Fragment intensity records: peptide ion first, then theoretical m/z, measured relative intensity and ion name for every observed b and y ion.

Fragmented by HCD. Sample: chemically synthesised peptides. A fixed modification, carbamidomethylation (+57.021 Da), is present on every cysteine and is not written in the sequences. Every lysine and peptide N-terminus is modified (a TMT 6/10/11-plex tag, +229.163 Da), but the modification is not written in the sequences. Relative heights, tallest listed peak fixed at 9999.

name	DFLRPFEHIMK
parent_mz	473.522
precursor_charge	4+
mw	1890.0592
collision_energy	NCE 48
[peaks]
254.162|200 y2++
345.197|5000 b1
376.276|7402 y1
381.229|2800 b4++
424.563|100 b8+++
429.755|700 b5++
492.266|4099 b2
503.290|1600 b6++
507.316|9999 y2
567.811|3798 b7++
605.350|1899 b3
620.400|1200 y3
636.340|400 b8++
761.451|200 b4
1134.615|200 b7

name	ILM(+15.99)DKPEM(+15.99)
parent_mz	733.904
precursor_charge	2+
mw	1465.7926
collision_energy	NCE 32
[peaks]
343.254|9999 b1
392.149|2600 y3
456.338|5200 b2
538.333|5000 b5++
603.374|900 b3
651.381|5898 b7++
718.401|8398 b4
749.406|7699 y4
864.433|700 y5
1011.469|600 y6
1124.553|1700 y7

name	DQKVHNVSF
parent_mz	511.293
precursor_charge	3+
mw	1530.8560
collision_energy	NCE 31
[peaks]
166.086|1020 y1
253.118|1429 y2
345.197|612 b1
415.760|2244 b3++
465.295|9795 b4++
533.824|9999 b5++
590.846|7349 b6++
603.289|204 y5
640.380|1429 b7++
683.896|612 b8++
929.582|204 b4

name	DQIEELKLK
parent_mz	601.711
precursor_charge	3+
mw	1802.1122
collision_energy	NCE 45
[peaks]
345.197|9999 b1
376.276|9301 y1
423.812|400 y3++
473.256|4299 b2
480.355|1000 y4++
489.360|3798 y2
544.876|700 y5++
586.340|2199 b3
609.397|500 y6++
657.887|1100 b7++
665.939|500 y7++
715.382|2099 b4
729.968|600 y8++
844.425|2700 b5
846.618|700 y3
957.509|1200 b6
1088.744|300 y5

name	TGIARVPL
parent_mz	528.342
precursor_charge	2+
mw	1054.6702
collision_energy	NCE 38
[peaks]
229.155|7001 y2
328.223|500 y3
331.218|700 b1
364.734|9999 b5++
388.239|600 b2
414.269|1400 b6++
462.795|600 b7++
484.324|200 y4
501.323|2800 b3
555.361|600 y5
572.361|1300 b4
668.445|300 y6
725.467|1600 y7
728.462|200 b5
827.530|700 b6

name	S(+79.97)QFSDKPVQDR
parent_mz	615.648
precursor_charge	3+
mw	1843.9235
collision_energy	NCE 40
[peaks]
175.119|8998 y1
290.146|600 y2
307.666|100 y5++
397.169|1000 b1
418.204|600 y3
486.295|9999 y6++
517.273|400 y4
543.809|500 y7++
587.325|1100 y8++
614.326|2800 y5
616.310|2099 b6++
660.859|1100 y9++
672.296|200 b3
714.370|100 b8++
724.888|300 y10++
778.400|400 b9++
835.913|200 b10++
874.355|500 b5
971.584|200 y6
1173.642|200 y8

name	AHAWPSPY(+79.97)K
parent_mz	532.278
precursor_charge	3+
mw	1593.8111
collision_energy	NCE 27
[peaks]
255.155|200 b3++
348.195|2099 b4++
358.683|9101 y3++
376.276|200 y1
396.721|1200 b5++
402.199|500 y4++
438.266|500 b2
440.237|1700 b6++
450.725|9999 y5++
509.303|2500 b3
543.765|800 y6++
619.305|100 y2
695.383|4399 b4
716.358|2600 y3
803.390|800 y4
879.467|800 b6
900.443|700 y5

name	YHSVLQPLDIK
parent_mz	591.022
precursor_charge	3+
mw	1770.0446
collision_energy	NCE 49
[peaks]
265.650|8998 b2++
309.166|8900 b3++
358.700|1300 b4++
376.276|9398 y1
393.234|9999 b1
415.242|300 b5++
489.360|8598 y2
530.292|8700 b2
604.387|4299 y3
617.324|8300 b3
698.395|1100 b10++
716.393|2700 b4
717.471|900 y4
814.524|1400 y5
829.477|700 b5

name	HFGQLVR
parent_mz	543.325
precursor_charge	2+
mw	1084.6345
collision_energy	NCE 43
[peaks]
175.119|9999 y1
274.187|900 y2
350.192|5000 b4++
367.229|5097 b1
387.271|600 y3
406.734|300 b5++
514.298|1400 b2
515.330|300 y4
571.319|2800 b3
572.352|1800 y5
699.378|6098 b4
719.420|3401 y6
812.462|1300 b5

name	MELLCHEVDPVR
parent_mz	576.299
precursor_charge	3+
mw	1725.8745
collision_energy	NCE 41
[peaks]
175.119|3100 y1
274.187|200 y2
361.211|900 b1
371.240|9999 y3
426.222|300 y7++
486.267|400 y4
490.253|5200 b2
507.259|400 b6++
571.780|600 b7++
585.336|1100 y5
603.337|5497 b3
678.828|400 b9++
714.378|1500 y6
716.421|3601 b4
851.437|800 y7
876.452|2300 b5
1011.468|400 y8
1124.552|100 y9